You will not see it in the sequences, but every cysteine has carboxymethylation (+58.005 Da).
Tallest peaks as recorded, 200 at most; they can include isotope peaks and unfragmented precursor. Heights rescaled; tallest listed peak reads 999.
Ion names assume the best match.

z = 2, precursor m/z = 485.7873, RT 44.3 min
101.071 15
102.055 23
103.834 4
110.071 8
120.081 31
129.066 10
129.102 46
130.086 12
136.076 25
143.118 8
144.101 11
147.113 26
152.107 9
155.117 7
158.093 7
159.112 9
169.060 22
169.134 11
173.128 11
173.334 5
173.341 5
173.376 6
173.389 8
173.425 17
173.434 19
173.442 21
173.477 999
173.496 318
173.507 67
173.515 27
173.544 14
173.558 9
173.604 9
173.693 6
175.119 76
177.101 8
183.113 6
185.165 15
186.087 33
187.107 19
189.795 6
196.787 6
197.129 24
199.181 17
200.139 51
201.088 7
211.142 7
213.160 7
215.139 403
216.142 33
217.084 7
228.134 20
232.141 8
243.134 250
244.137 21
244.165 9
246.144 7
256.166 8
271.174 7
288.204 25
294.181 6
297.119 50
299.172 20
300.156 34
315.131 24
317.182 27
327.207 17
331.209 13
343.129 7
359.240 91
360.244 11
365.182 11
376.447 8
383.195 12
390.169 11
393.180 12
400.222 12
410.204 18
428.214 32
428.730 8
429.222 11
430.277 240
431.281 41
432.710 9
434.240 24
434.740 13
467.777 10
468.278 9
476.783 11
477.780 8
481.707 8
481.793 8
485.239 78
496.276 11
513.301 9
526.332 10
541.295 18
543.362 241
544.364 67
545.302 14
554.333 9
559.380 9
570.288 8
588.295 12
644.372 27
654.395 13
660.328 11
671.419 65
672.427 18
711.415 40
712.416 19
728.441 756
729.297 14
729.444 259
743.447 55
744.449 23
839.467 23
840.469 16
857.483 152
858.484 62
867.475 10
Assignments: 175.119 [y1 +R]; 288.204 [y2 +L]; 359.240 [y3 +A]; 430.277 [y4 +A]; 543.362 [y5 +L]; 671.419 [y6 +Q]; 728.441 [y7 +G]; 857.483 [y8 +E]; 243.134 [b2 +LE]; 300.156 [b3 +G]; 428.214 [b4 +Q]; 541.295 [b5 +L]; 158.093 [y1-17]; 271.174 [y2-17]; 526.332 [y5-17]; 654.395 [y6-17]; 711.415 [y7-17]; 839.467 [y8-18]; 410.204 [b4-18]; 215.139 [a2]; 400.222 [a4]; 513.301 [a5]; 476.783 [parent-18^2]; 186.087 [internal GQ]; 256.166 [internal LAA]; 297.119 [internal EGQ-18]; 299.172 [internal GQL]; 315.131 [internal EGQ]; 101.071 [Imm-Q]; 102.055 [Imm-E]; 216.142 [a2 M+1]; 244.137 [b2 M+1]; 360.244 [y3 M+1]; 431.281 [y4 M+1]; 544.364 [y5 M+1]; 672.427 [y6 M+1]; 712.416 [y7-17 M+1]; 729.444 [y7 M+1]; 840.469 [y8-18 M+1]; 858.484 [y8 M+1]
Possible sequences:
1. LEGQLAALR, 99%
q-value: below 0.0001

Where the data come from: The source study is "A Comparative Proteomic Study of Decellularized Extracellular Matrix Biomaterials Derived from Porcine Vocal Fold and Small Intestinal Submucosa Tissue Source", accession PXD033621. The analysed material came from Sus scrofa. Digestion: trypsin. Instrument used: Orbitrap Fusion.